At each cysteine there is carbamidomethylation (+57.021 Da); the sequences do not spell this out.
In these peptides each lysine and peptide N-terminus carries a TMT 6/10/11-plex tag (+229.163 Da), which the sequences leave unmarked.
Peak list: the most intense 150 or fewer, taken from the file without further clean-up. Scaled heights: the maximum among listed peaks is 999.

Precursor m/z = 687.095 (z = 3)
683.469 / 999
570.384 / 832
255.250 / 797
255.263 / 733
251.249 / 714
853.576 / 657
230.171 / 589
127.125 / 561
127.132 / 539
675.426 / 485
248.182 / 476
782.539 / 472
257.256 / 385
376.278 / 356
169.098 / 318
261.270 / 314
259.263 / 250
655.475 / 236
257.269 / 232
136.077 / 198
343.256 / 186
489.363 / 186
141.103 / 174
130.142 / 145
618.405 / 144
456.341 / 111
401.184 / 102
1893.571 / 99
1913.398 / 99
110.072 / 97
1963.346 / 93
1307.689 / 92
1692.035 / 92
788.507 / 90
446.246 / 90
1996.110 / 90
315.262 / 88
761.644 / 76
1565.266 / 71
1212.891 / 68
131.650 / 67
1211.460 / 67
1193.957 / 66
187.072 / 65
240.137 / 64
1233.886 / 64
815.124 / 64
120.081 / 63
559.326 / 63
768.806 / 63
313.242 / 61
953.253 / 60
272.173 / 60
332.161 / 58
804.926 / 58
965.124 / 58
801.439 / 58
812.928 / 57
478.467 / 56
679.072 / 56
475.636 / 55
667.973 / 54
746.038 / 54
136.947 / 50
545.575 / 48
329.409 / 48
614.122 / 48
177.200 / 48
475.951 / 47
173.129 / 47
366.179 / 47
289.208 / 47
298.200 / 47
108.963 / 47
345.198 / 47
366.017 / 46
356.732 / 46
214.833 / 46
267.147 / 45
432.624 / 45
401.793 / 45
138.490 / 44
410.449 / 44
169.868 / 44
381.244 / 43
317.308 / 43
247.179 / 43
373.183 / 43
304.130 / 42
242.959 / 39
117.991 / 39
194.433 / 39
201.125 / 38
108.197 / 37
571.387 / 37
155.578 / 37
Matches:
  IINLVAPAYSLGEIK, probability 99%
PTMs: only the fixed ones; Calculated monoisotopic mass: 2058.2495 Da; Share of listed intensity explained: 46%; Backbone bonds with an ion: 11 of 14; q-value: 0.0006; Order not fixed by the main ion series: P7-S10
Identified fragments:
  127.125 tag reporter
  127.132 tag reporter
  130.142 tag reporter
  136.077 Imm-Y
  230.171 whole tag
  240.137 internal-APA
  315.262 a1
  332.161 internal-PAY
  343.256 b1
  376.278 y1
  456.341 b2
  489.363 y2
  570.384 b3
  571.387 b3 13C
  618.405 y3
  655.475 a4
  675.426 y4
  683.469 b4
  782.539 b5
  788.507 y5
  853.576 b6

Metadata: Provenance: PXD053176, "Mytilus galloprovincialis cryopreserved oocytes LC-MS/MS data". Species: Mytilus galloprovincialis. Experimental condition: material: oocytes; multiplexed conditions: seawater control, DMSO 1.5 M, ethylene glycol 1.5 M, each cryoprotectant with flash freezing or monitored slow freezing; fraction: 8. The peptides result from digestion with trypsin. The spectra were recorded on LTQ Orbitrap Elite.